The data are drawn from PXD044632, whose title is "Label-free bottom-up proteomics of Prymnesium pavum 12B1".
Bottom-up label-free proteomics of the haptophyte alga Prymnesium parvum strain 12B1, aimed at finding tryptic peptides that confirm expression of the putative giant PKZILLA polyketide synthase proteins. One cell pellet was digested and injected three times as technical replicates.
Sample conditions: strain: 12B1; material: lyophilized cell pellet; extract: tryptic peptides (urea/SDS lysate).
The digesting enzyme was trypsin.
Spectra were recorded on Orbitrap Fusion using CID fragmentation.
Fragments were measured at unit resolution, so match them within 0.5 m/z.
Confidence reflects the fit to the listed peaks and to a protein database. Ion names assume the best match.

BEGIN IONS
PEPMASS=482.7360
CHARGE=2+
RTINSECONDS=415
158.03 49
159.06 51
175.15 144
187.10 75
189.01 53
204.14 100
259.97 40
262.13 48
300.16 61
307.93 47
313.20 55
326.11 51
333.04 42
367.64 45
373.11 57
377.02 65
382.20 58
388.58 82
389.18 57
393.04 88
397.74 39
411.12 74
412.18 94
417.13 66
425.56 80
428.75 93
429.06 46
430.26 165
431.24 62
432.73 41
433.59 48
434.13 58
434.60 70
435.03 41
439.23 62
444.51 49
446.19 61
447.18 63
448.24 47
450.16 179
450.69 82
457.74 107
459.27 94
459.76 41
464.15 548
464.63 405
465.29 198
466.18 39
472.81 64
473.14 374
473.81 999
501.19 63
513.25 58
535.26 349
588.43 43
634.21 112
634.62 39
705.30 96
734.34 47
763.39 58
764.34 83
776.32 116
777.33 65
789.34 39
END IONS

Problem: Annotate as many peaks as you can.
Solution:
mz,ion
175.15,y(1)+
262.13,y(2)+
464.15,y(4)+
535.26,y(5)+
634.21,y(6)+
705.30,y(7)+
776.32,y(8)+
189.01,b(2)+
430.26,b(5)+
501.19,b(6)+
588.43,b(7)+
158.03,y(1)-NH3+
446.19,y(4)-H2O+
447.18,y(4)-NH3+
313.20,b(4)-H2O+
412.18,b(5)-H2O+
473.81,parent-H2O++
431.24,b(5)+ isotope
777.33,y(8)+ isotope

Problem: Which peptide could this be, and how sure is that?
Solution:
  STAAVASDSR 0.99